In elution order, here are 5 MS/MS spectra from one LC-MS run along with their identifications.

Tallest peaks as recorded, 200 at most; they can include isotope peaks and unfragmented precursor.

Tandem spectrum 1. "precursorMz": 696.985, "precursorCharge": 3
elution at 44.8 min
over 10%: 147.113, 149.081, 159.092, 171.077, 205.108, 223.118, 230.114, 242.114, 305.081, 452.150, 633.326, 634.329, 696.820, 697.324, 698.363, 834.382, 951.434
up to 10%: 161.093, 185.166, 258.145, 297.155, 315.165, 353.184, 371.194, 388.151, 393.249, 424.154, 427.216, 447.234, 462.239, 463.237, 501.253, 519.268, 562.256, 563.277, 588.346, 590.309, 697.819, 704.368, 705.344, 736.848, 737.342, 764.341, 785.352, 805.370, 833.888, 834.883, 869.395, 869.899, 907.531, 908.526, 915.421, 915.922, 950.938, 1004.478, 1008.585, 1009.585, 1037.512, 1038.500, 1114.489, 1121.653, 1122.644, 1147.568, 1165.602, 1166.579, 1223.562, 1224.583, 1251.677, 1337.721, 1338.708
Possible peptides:
#1 TSAYGHFGREGDTFTWEK | 99%
Bond coverage: 9 of 17
Species: Plasmodium falciparum
Precursor neutral mass: 2087.933 Da
Annotated peaks:
* 171.077 = b2-H2O
* 242.114 = b3-H2O
* 834.382 = y14 2+ iso1
* 147.113 = y1
* 159.092 = immonium W
* 951.434 = y16 2+ iso1
* 833.888 = y14 2+
* 161.093 = a2
* 915.922 = y15 2+ iso1
* 915.421 = y15 2+
* 258.145 = y2-H2O
* 950.938 = y16 2+
* 805.370 = y13 2+
* 736.848 = y12 2+
* 834.883 = y14 2+ iso2
* 462.239 = y3
* 563.277 = y4
* 764.341 = b7

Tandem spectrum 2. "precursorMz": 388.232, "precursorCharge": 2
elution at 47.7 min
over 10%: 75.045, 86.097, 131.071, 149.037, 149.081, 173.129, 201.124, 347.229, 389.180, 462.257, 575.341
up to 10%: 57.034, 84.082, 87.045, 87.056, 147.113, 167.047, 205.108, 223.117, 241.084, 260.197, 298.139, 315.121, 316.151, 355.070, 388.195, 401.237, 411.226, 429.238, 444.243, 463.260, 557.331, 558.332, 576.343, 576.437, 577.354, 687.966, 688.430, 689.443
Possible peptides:
#1 SIIDSLK | 98%
Bond coverage: 6 of 6
Species: Plasmodium falciparum
Precursor neutral mass: 774.449 Da
Annotated peaks:
* 173.129 = a2
* 575.341 = y5
* 86.097 = immonium L/I
* 201.124 = b2
* 347.229 = y3
* 462.257 = y4
* 147.113 = y1
* 316.151 = IDS internal
* 576.343 = y5 iso1
* 260.197 = y2
* 298.139 = IDS-H2O internal
* 223.117 = y4-NH3 2+
* 84.082 = immonium K-NH3
* 401.237 = a4
* 463.260 = y4 iso1
* 411.226 = b4-H2O
* 557.331 = y5-H2O
* 429.238 = b4
* 444.243 = y4-H2O
* 558.332 = y5-H2O iso1
* 688.430 = y6

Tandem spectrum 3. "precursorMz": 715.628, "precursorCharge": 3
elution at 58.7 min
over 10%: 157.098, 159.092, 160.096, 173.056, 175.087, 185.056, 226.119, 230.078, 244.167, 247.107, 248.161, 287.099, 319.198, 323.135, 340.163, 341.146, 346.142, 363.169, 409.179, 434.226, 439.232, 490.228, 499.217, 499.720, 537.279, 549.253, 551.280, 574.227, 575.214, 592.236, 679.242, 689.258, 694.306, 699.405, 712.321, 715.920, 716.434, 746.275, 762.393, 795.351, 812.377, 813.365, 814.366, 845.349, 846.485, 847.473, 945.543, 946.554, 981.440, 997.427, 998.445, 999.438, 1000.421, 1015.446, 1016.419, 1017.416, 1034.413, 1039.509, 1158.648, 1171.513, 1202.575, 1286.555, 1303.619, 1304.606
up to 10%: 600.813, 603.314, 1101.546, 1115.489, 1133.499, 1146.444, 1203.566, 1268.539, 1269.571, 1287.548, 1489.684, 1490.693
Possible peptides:
#1 (pyro)-QYANDNGVDGEWTYDDATK | 99%
Bond coverage: 12 of 18
Species: Streptococcus sp.
Precursor neutral mass: 2143.862 Da
Annotated peaks:
* 813.365 = y7
* 159.092 = immonium W
* 712.321 = y6
* 549.253 = y5
* 746.275 = b7
* 434.226 = y4
* 319.198 = y3
* 795.351 = y7-H2O
* 247.107 = a2
* 814.366 = y7 iso1
* 248.161 = y2
* 287.099 = DNG internal
* 694.306 = y6-H2O
* 981.440 = y8-H2O
* 575.214 = b5
* 845.349 = b8
* 160.096 = immonium W iso1
* 689.258 = b6
* 346.142 = b3
* 1146.444 = b11

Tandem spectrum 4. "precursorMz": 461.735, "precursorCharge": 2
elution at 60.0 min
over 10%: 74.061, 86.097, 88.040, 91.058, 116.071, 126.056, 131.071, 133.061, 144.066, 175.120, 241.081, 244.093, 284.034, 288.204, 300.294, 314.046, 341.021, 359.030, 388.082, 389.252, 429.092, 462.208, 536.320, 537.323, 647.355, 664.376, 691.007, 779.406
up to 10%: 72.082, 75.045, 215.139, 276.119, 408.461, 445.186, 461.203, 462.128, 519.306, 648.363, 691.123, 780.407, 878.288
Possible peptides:
#1 (ac)-TDQFTIR | 99%
Bond coverage: 6 of 6
Species: Plasmodium falciparum
Precursor neutral mass: 921.455 Da
Annotated peaks:
* 536.320 = y4
* 389.252 = y3
* 74.061 = immonium T
* 175.120 = y1
* 244.093 = DQ internal
* 88.040 = immonium D
* 116.071 = a1
* 241.081 = b2-H2O
* 288.204 = y2
* 86.097 = immonium L/I
* 647.355 = y5-NH3
* 144.066 = b1
* 779.406 = y6
* 664.376 = y5
* 537.323 = y4 iso1
* 780.407 = y6 iso1
* 648.363 = y5-NH3 iso1
* 215.139 = TI internal

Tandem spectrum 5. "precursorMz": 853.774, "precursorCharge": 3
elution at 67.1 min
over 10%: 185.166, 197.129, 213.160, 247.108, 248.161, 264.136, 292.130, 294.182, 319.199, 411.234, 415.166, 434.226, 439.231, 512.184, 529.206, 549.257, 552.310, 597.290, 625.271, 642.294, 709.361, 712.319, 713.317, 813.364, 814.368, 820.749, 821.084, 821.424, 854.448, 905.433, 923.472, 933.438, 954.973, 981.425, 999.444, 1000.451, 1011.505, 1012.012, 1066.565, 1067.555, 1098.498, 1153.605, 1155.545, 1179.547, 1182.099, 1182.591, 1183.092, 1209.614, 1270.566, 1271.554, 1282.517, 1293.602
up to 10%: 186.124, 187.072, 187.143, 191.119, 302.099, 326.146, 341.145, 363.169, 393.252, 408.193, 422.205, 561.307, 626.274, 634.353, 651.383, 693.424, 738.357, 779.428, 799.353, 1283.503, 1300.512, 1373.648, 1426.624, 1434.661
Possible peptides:
#1 VPGGNILVVLYDEEKEQDRGNSK | 90%
Bond coverage: 10 of 22
Species: Plasmodium falciparum
Precursor neutral mass: 2558.300 Da
Annotated peaks:
* 821.084 = y22 3+ iso1
* 1182.099 = y21 2+
* 1012.012 = y17 2+ iso1
* 821.424 = y22 3+ iso2
* 1182.591 = y21 2+ iso1
* 820.749 = y22 3+
* 954.973 = y16 2+
* 1011.505 = y17 2+
* 1153.605 = y20 2+
* 1183.092 = y21 2+ iso2
* 933.438 = y8
* 905.433 = y15 2+
* 197.129 = b2
* 561.307 = y5
* 1434.661 = y12
* 651.383 = b7
* 408.193 = b5-NH3
* 634.353 = b7-NH3
* 799.353 = y13 2+

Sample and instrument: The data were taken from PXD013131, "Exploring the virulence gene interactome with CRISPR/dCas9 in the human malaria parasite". Sample from Plasmodium falciparum 3D7. Formaldehyde cross-linked ring-stage parasites, nuclear chromatin sonicated, anti-HA immunoprecipitation of dCas9-3HA, on-bead trypsin/LysC digestion, C18 StageTip desalting; nanoLC-MS/MS data-dependent label-free on Q Exactive HF-X. Conditions of this sample: strain: 3D7. The peptides come from proteins digested with trypsin. The instrument in this experiment was Q Exactive HF-X; ions were fragmented by HCD.